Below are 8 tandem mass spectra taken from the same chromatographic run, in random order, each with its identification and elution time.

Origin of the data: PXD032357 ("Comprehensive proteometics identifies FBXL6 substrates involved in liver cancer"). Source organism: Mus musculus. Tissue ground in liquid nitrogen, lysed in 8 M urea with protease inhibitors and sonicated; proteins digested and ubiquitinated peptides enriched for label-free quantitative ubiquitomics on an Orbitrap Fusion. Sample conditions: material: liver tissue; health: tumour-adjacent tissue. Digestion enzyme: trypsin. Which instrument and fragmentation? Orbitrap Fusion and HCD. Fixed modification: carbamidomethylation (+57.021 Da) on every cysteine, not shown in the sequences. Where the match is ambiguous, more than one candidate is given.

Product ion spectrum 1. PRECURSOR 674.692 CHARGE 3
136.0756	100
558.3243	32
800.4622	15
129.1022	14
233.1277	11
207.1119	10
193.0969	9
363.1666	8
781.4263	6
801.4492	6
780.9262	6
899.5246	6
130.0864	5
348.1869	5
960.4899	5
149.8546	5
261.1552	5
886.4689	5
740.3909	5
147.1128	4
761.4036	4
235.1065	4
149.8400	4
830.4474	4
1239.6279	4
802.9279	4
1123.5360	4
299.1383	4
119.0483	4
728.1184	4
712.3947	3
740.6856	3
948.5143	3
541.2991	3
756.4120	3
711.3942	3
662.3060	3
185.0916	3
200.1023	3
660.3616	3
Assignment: YAQVKPDGTYVK[+114.0429]PLSNK (confidence 0.99)
Interpreted peaks: 129.1022 y1-H2O+ | 130.0864 y1-NH3+ | 136.0756 imm Y | 147.1128 y1+ | 200.1023 internal AQ | 207.1119 a2+ | 235.1065 b2+ | 261.1552 y2+ | 348.1869 y3+ | 363.1666 b3+ | 541.2991 y5-NH3+ | 558.3243 y5+ | 780.9262 y13++ | 781.4263 y13++ isotope | 800.4622 y6+ | 830.4474 y14++ | 899.5246 y7+ | 960.4899 b9+ | 1123.5360 b10+
Elution time: 13.2 minutes

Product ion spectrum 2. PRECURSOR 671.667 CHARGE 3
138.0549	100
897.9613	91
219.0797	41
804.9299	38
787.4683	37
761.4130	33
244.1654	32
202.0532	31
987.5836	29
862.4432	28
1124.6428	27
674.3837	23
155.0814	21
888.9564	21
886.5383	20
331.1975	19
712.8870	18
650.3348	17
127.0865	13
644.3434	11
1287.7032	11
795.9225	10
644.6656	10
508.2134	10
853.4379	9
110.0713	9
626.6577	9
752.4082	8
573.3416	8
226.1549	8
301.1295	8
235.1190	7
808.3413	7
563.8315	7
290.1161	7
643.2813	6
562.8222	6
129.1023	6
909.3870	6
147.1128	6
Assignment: AM[+15.9949]ADSPHYHTVLTK[+114.0429]SPK (confidence 0.99)
Interpreted peaks: 110.0713 imm H | 129.1023 y1-H2O+ | 147.1128 y1+ | 155.0814 b2-CH4SO+ | 219.0797 b2+ | 226.1549 y2-H2O+ | 235.1190 internal PH | 244.1654 y2+ | 290.1161 b3+ | 301.1295 internal HY | 331.1975 y3+ | 562.8222 y9++ | 573.3416 y4+ | 650.3348 p-CH4SO+++ | 674.3837 y5+ | 712.8870 y11++ | 752.4082 y12-H2O++ | 761.4130 y12++ | 787.4683 y6+ | 795.9225 y13-H2O++ | 804.9299 y13++ | 853.4379 y14-H2O++ | 862.4432 y14++ | 886.5383 y7+ | 888.9564 y15-H2O++ | 897.9613 y15++ | 987.5836 y8+ | 1124.6428 y9+ | 1287.7032 y10+
Elution time: 7.4 minutes

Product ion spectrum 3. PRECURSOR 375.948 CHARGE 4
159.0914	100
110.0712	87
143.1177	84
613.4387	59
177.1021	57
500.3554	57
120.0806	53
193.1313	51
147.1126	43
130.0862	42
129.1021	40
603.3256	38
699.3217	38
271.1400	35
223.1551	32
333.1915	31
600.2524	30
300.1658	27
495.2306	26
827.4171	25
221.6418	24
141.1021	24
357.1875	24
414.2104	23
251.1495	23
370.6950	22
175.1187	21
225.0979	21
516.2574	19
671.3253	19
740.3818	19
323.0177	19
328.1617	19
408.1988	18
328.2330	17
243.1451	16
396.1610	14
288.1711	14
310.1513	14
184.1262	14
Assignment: GK[+114.0429]GIGFSHGNVWK (confidence 0.99)
Interpreted peaks: 110.0712 imm H | 120.0806 imm F | 129.1021 y1-H2O+ | 130.0862 y1-NH3+ | 147.1126 y1+ | 159.0914 imm W | 225.0979 internal SH | 271.1400 internal GNV | 300.1658 b2+ | 333.1915 y2+ | 357.1875 b3+ | 370.6950 y6++ | 396.1610 internal SHGN | 408.1988 internal HGNV | 414.2104 y7++ | 516.2574 y9++ | 603.3256 y5+ | 740.3818 y6+ | 827.4171 y7+
Elution time: 13.1 minutes

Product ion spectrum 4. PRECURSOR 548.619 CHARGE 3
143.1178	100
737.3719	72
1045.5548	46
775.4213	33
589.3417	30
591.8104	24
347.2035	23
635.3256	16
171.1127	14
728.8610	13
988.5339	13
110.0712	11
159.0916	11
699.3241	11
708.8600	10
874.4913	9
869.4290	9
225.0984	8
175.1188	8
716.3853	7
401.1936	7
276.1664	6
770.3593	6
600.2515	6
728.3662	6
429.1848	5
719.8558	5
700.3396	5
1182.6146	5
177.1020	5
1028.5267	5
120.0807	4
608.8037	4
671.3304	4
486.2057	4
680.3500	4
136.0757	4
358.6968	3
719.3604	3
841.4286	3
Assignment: GIGFSHGNVWK[+114.0429]ATR (confidence 0.99)
Interpreted peaks: 110.0712 imm H | 120.0807 imm F | 143.1178 a2+ | 159.0916 imm W | 171.1127 b2+ | 175.1188 y1+ | 225.0984 internal SH | 276.1664 y2+ | 347.2035 y3+ | 589.3417 y4+ | 591.8104 y9++ | 635.3256 y10++ | 708.8600 y11++ | 728.3662 y12-H2O++ | 728.8610 y12-NH3++ | 737.3719 y12++ | 770.3593 b8+ | 775.4213 y5+ | 841.4286 a9+ | 869.4290 b9+ | 874.4913 y6+ | 988.5339 y7+ | 1028.5267 y8-NH3+ | 1045.5548 y8+ | 1182.6146 y9+
Elution time: 15.8 minutes

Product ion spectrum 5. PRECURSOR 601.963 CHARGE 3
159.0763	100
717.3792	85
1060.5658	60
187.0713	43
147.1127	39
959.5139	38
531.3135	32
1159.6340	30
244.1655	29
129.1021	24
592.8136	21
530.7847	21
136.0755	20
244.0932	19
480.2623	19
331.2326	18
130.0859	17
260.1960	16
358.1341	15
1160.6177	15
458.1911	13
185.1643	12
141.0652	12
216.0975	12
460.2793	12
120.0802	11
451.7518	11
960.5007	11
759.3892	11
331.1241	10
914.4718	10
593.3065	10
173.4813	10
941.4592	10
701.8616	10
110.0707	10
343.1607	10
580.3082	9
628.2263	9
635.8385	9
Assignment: DATNDQVTK[+114.0429]DAAEAIK (confidence 0.99)
Interpreted peaks: 129.1021 y1-H2O+ | 130.0859 y1-NH3+ | 147.1127 y1+ | 159.0763 a2+ | 187.0713 b2+ | 216.0975 internal TN | 244.0932 internal DQ | 260.1960 y2+ | 331.1241 internal TND | 331.2326 y3+ | 343.1607 internal DQV | 358.1341 internal NDQ | 460.2793 y4+ | 480.2623 y8++ | 530.7847 y9++ | 531.3135 y5+ | 628.2263 b6-NH3+ | 635.8385 y11-NH3++ | 701.8616 y12++ | 717.3792 y7+ | 959.5139 y8+ | 1060.5658 y9+ | 1159.6340 y10+
Elution time: 14.8 minutes

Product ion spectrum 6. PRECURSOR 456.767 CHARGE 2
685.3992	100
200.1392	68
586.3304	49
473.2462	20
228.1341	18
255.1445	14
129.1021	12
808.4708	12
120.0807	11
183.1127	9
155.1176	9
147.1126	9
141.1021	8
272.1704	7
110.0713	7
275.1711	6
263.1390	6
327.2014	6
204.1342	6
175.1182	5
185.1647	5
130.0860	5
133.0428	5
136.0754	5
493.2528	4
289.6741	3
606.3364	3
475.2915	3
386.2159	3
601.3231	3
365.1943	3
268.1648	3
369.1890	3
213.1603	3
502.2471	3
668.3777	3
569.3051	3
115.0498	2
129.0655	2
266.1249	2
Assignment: NIVLSNPR (confidence 0.99)
Interpreted peaks: 175.1182 y1+ | 185.1647 internal IV-CO | 200.1392 a2+ | 213.1603 internal IV | 228.1341 b2+ | 255.1445 y2-NH3+ | 272.1704 y2+ | 327.2014 b3+ | 369.1890 y3-NH3+ | 386.2159 y3+ | 473.2462 y4+ | 569.3051 y5-NH3+ | 586.3304 y5+ | 668.3777 y6-NH3+ | 685.3992 y6+
Elution time: 10.8 minutes

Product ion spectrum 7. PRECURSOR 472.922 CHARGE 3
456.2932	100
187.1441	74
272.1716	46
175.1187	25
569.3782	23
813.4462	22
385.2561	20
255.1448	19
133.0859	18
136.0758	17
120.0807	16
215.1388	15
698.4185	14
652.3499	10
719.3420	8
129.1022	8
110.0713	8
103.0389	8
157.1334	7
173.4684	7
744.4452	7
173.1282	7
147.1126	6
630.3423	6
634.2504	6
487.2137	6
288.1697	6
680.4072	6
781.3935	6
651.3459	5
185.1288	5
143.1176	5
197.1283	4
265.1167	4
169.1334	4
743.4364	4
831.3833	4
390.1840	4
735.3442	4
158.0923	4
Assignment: TIM[+15.9949]K[+114.0429]DEIAIPR (confidence 0.99)
Interpreted peaks: 157.1334 internal IA-CO | 158.0923 y1-NH3+ | 175.1187 y1+ | 185.1288 internal IA | 187.1441 a2+ | 197.1283 b2-H2O+ | 215.1388 b2+ | 255.1448 y2-NH3+ | 272.1716 y2+ | 385.2561 y3+ | 456.2932 y4+ | 487.2137 internal K[+114.0429]DE | 569.3782 y5+ | 634.2504 internal M[+15.9949]K[+114.0429]DE | 680.4072 y6-H2O+ | 698.4185 y6+ | 719.3420 b5+ | 813.4462 y7+
Elution time: 16.4 minutes

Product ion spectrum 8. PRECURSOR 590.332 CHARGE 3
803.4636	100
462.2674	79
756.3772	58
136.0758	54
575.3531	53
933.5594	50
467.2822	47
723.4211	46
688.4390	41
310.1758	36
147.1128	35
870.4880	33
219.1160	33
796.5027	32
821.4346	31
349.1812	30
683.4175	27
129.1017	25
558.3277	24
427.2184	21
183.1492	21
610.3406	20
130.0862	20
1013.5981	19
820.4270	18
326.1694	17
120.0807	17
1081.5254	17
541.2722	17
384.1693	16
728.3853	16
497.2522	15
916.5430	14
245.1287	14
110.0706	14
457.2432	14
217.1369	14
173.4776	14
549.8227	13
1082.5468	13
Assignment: VGK[+114.0429]HGYPIDLLLSSR (confidence 0.90)
Interpreted peaks: 110.0706 imm H | 129.1017 a2+ | 136.0758 imm Y | 245.1287 y2-NH3+ | 326.1694 internal PID | 349.1812 y3+ | 427.2184 b7++ | 462.2674 y4+ | 541.2722 b9++ | 558.3277 y5-NH3+ | 575.3531 y5+ | 688.4390 y6+ | 728.3853 a6+ | 756.3772 b6+ | 803.4636 y7+ | 916.5430 y8+ | 1013.5981 y9+ | 1081.5254 b9+
Elution time: 30.2 minutes